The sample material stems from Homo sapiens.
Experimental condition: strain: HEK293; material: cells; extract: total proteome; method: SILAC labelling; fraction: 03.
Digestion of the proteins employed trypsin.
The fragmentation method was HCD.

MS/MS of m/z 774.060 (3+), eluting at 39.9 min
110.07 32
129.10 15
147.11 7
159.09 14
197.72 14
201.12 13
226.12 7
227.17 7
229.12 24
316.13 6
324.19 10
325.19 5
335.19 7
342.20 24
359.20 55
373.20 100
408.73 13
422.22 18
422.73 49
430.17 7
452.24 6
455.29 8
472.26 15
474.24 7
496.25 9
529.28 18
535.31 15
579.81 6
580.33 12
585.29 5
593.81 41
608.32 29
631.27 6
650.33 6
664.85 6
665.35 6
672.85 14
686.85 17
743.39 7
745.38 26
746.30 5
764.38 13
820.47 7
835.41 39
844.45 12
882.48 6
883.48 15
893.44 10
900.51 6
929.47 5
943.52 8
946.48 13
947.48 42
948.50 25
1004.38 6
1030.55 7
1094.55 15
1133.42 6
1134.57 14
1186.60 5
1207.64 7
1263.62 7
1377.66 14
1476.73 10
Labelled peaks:
147.11 y1 +K
335.19 y3 +ST
422.22 y4 +S
535.31 y5 +I
650.33 y6 +D
764.38 y7 +N
835.41 y8 +A
948.50 y9 +I
1134.57 y10 +W
1263.62 y11 +E
1377.66 y12 +N
1476.73 y13 +V
608.32 b5
745.38 b6 +H
373.20 b6^2
844.45 b7 +V
422.73 b7^2
943.52 b8 +V
472.26 b8^2
529.28 b9^2 +N
1186.60 b10 +E
593.81 b10^2
686.85 b11^2 +W
743.39 b12^2 +I
893.44 b15^2 +AND
129.10 y1-H2O
585.29 b10-NH3^2
580.33 a5
201.12 int IS
229.12 int DI
316.13 int EW
430.17 int NEW
110.07 imm H
159.09 imm W
Peptide: HRSNIHVVNEWIANDISSTK
Reliability: near certain
Mods: none
Calculated monoisotopic mass: 2319.1720 Da
Backbone bonds with an ion: 14 of 19
From protein: Nicotinamide/nicotinic acid mononucleotide adenylyltransferase 1 (NMNAT1, Q9HAN9)
Location: 206-225
Neutral mass: 2319.158 Da
Order taken from the database: H1-I5, S18-T19